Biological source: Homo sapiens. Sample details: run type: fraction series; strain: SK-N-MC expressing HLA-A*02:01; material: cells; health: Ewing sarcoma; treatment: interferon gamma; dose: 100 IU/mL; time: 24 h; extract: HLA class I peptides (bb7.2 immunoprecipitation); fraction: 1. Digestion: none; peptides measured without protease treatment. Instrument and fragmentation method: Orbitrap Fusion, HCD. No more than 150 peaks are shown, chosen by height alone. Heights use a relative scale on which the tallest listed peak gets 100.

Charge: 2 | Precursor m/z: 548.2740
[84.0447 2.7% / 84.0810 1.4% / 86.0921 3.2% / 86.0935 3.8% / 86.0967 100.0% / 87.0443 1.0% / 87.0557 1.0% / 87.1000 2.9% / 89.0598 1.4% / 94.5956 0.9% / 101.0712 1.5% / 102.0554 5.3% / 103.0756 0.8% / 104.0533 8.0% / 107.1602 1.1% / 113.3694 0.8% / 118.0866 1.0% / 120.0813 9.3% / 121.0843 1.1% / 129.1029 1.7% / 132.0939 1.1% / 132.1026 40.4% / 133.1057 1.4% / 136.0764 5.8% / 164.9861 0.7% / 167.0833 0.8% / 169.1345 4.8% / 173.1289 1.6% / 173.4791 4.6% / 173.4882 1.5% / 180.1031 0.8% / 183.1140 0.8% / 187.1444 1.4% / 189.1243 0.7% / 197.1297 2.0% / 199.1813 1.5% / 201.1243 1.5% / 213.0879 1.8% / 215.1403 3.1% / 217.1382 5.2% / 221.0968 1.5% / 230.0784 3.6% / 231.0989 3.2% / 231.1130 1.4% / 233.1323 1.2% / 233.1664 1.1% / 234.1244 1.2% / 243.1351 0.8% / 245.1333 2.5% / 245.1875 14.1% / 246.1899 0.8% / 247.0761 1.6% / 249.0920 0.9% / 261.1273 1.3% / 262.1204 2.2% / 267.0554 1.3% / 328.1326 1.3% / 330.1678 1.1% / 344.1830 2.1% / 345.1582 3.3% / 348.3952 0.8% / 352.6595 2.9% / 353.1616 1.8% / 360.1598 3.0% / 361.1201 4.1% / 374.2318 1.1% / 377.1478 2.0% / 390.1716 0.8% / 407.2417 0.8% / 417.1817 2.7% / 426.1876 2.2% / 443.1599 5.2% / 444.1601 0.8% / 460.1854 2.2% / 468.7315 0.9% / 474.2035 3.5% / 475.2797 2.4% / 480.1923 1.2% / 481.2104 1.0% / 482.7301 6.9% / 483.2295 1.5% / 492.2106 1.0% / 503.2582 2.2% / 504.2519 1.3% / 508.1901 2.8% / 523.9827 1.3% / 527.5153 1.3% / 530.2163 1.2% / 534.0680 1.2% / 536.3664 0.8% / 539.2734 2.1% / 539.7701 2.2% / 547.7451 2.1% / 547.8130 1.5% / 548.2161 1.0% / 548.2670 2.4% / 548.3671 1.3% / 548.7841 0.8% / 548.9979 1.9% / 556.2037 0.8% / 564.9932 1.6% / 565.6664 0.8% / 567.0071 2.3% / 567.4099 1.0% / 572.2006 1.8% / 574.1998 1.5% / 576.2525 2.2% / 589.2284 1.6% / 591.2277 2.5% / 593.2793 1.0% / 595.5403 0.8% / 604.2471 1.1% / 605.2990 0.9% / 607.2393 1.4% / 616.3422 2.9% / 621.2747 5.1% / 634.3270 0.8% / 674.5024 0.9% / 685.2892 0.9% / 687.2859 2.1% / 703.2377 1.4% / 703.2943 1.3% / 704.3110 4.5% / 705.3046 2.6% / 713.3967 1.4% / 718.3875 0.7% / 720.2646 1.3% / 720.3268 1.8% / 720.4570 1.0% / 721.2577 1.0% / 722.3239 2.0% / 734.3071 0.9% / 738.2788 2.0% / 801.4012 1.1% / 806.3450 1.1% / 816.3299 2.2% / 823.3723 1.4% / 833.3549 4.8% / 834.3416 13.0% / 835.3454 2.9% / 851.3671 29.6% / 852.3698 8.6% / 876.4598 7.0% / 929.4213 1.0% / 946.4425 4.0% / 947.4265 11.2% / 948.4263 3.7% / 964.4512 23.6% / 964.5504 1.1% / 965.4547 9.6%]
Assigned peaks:
y1 +I: 132.1026
y2 +I: 245.1875
y3 +E: 374.2318
y4 +T: 475.2797
b2 +IM: 245.1333
b3 +D: 360.1598
b4 +N: 474.2035
b5 +F: 621.2747
b6 +T: 722.3239
b7 +E: 851.3671
b8 +I: 964.4512
y6-H2O: 718.3875
b5-NH3: 604.2471
b6-H2O: 704.3110
b7-H2O: 833.3549
b7-NH3: 834.3416
b8-H2O: 946.4425
b8-NH3: 947.4265
a2: 217.1382
a5: 593.2793
a7: 823.3723
parent-H2O(2+): 539.2734
int TE-H2O: 213.0879
int EI-CO: 215.1403
int DN: 230.0784
int TE: 231.0989
int NF-CO: 234.1244
int EI: 243.1351
int MD: 247.0761
int NF: 262.1204
int TEI: 344.1830
int MDN: 361.1201
int DNF: 377.1478
int NFTE: 492.2106
int MDNF: 508.1901
imm. E-H2O: 84.0447
imm. L/I: 86.0967
imm. N: 87.0557
imm. E: 102.0554
imm. M: 104.0533
imm. F: 120.0813
imm. L/I M+1: 87.1000
imm. F M+1: 121.0843
y1 M+1: 133.1057
y2 M+1: 246.1899
parent-H2O(2+) M+1: 539.7701
b7-NH3 M+1: 835.3454
b7 M+1: 852.3698
b8-NH3 M+1: 948.4263
b8 M+1: 965.4547
Sequence: IMDNFTEII [99%]
Modifications: none
Formula: C49H78N10O16S
Matched intensity: 68%
Bond coverage: 7 of 8
Observed mass: 1094.533 Da
Probable co-eluting peptide: M(+15.99)LLEIPYMA (2+), giving y2 221.0968, b2 261.1273, b4 503.2582, b5 616.3422, b6 713.3967, b7 876.4598